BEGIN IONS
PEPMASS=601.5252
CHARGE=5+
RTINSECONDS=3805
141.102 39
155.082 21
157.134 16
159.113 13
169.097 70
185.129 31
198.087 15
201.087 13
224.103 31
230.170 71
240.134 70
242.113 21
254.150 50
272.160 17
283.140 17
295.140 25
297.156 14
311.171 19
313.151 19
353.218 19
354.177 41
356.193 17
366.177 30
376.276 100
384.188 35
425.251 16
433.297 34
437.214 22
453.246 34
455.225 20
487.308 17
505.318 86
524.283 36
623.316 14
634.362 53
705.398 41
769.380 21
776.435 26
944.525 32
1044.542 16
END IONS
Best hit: LASVPAGGAVAVSAAPGSAAPAAGSAPAAAEEK[TMT6plex] [90%]
Modifications: a TMT 6/10/11-plex tag on K33; Elemental formula: C127[13C]4H216N35[15N]O44; Precursor error: +0.7 ppm; Intensity explained: 69%; Bond coverage: 8 of 32; Measured neutral mass: 3002.590 Da
Matched peaks: 376.276 = y1; 505.318 = y2; 230.170 = tag ion; 240.134 = internal AAP; 634.362 = y3; 254.150 = b3-H2O; 705.398 = y4; 354.177 = internal PAGGA; 384.188 = internal PGSAA; 453.246 = internal PAGGAV; 944.525 = y7; 224.103 = internal PGS-H2O; 185.129 = b2; 776.435 = y5; 242.113 = internal PGS; 455.225 = internal PAAGSA; 311.171 = internal AAPA; 313.151 = internal APGS; 353.218 = b4-H2O; 487.308 = y2-H2O; 283.140 = internal PAGG; 272.160 = b3; 157.134 = a2; 297.156 = internal AAPG

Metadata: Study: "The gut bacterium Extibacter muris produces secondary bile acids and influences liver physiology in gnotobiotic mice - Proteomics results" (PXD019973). In terms of species, the sample is from Mus musculus. The sample: material: liver. The enzyme used for digestion was trypsin. These spectra were measured on Q Exactive HF.